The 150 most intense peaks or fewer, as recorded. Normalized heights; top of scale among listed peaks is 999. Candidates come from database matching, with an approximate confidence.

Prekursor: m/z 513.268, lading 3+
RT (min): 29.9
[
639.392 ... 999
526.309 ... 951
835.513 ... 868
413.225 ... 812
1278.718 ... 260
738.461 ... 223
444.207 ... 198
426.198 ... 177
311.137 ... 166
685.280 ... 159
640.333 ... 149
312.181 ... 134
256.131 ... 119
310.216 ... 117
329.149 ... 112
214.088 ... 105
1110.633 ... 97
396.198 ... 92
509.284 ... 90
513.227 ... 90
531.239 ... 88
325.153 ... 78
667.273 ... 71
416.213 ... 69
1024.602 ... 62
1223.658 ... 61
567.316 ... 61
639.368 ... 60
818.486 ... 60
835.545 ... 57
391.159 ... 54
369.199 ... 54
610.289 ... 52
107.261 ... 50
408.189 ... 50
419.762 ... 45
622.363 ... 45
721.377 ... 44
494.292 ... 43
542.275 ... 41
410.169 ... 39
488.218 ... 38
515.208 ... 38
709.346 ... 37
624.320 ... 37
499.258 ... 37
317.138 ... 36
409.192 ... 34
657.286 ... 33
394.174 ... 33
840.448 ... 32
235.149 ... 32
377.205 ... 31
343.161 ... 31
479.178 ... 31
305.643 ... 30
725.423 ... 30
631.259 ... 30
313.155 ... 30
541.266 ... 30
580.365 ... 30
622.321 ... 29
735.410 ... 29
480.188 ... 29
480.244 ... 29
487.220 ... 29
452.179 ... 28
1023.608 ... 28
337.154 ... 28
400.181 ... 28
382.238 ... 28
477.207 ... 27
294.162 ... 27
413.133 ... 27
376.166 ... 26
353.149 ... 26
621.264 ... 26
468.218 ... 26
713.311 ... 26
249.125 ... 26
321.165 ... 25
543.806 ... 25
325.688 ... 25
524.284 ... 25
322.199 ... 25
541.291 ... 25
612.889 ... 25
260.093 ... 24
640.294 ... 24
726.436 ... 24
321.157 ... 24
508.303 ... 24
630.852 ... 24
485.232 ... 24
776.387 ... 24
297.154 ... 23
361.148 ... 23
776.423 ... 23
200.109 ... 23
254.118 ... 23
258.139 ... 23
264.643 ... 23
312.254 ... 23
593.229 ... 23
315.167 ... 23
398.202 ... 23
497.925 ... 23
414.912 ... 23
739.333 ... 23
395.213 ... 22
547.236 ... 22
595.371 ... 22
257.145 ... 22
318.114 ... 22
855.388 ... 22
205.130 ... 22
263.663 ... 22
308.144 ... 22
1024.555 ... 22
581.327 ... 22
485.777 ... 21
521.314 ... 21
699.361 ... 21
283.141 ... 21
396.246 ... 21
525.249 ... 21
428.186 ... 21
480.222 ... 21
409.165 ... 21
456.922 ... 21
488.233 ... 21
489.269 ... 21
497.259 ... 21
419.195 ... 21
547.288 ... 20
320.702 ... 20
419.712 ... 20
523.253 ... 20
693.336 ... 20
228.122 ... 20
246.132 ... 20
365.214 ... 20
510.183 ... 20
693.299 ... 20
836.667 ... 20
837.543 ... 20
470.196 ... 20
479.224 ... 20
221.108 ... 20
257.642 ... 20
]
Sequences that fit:
1) GDSPASSTPVIITHR | high, 99%
Molecular formula: C65H108N20O23
Calculated mass: 1536.7896 Da
Cleavages seen: 9 of 14
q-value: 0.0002
Observed mass: 1536.782 Da
Order not shown by the fragments: G1-S3, P4-A5, S7-T8, H14-R15
Peak identities: 256.131 int SPA, 263.663 y4²⁺, 312.181 y2, 343.161 int SPAS, 395.213 y3-H2O, 396.198 y3-NH3, 410.169 b5-H2O, 413.225 y3, 444.207 int PASST, 508.303 y4-H2O, 509.284 y4-NH3, 515.208 b6, 526.309 y4, 622.363 y5-NH3, 630.852 y12-H2O²⁺, 639.392 y5, 685.280 b8-H2O, 738.461 y6, 818.486 y7-NH3, 835.513 y7, 1110.633 y10, 1278.718 y12

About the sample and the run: The sample: extract: PBS wash with protease inhibitors. For digestion, trypsin was used. Measured on timsTOF Pro.